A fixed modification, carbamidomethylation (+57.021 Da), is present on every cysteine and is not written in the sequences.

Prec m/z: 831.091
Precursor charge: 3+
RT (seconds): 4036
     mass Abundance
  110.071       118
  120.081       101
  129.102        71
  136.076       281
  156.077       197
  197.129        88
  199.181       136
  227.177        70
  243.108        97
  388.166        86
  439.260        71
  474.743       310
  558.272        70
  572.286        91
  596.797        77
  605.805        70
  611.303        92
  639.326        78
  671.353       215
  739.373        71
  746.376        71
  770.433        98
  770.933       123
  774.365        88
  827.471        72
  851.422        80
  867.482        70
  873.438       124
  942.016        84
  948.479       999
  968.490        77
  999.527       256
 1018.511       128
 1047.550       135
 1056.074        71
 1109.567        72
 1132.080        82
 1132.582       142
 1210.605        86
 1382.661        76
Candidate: AINCLVPVIEN[Deamidated]GYVPGNIQEYK
Probability correct: 0.85
Other contenders: none
Mods: deamidation on N11 | Chemical formula: C112H175N27O35S | Calculated monoisotopic mass: 2490.2465 Da | Matched intensity: 53% | Bonds covered: 8 of 21 | Observed mass: 2490.251 Da
Peak annotations: 129.10: y1-18 | 136.08: immonium Y | 197.13: internal VP | 388.17: internal INC | 474.74: y8^2 | 572.29: b5 | 596.80: y10-18^2 | 605.81: y10^2 | 611.30: internal PVIEN[Deamidated]G | 671.35: b6 | 851.42: y7 | 867.48: b8 | 948.48: y8 | 1047.55: y9 | 1210.61: y10 | 1382.66: y12

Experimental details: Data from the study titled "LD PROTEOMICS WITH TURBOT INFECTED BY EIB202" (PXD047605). Sample: Scophthalmus maximus. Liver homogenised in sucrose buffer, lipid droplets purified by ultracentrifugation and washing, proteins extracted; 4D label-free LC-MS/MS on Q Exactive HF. Sample details: material: liver lipid droplets; time: 48 hours post-injection; treatment: PBS injection (control). Digestion of the proteins employed trypsin. Which instrument and fragmentation? Q Exactive HF and HCD.